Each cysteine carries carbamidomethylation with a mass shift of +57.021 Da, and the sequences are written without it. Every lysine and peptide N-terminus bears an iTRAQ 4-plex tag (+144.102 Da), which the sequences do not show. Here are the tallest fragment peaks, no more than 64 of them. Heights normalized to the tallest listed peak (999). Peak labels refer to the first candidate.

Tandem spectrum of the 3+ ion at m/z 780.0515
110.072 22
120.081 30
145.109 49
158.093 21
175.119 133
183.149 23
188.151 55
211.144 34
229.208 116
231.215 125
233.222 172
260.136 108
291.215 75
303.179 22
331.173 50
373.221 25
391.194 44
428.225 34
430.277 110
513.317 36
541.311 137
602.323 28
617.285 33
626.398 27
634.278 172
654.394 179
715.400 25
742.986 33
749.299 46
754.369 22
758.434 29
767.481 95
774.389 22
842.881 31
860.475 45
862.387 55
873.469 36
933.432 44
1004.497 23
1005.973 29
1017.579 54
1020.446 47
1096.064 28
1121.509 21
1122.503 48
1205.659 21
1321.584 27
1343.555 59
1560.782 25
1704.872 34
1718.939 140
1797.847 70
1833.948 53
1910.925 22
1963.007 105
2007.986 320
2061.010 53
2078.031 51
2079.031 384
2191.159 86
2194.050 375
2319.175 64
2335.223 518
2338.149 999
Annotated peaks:
- tag ion, 145.109
- y1-NH3, 158.093
- y1, 175.119
- b1, 260.136
- a2, 303.179
- b2, 331.173
- y3, 391.194
- b3, 428.225
- a4, 513.317
- b4, 541.311
- a5, 626.398
- y5, 634.278
- b5, 654.394
- y6, 749.299
- b6, 767.481
- p-NH3 3+, 774.389
- y15 2+, 842.881
- y7, 862.387
- y8, 933.432
- y18 2+, 1004.497
- b8, 1017.579
- y9, 1020.446
- y10, 1121.509
- y12, 1321.584
- b15, 1704.872
- y16, 1797.847
- y17, 1910.925
- y18, 2007.986
- y19-H2O, 2061.010
- y19, 2079.031
- p, 2338.149
Ranking:
- DAPILLLDEATSALDNESER with a sodium ion in place of a proton (+21.982 Da); the site is not settled 90%
From protein: ATP-dependent lipid A-core flippase (msbA, Q5F4X8)
Residues: 531-550
Organism: Neisseria gonorrhoeae
Neutral mass: 2337.133 Da

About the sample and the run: The sample was prepared from Neisseria gonorrhoeae. The enzyme used for digestion was trypsin. Spectra were acquired on Q Exactive.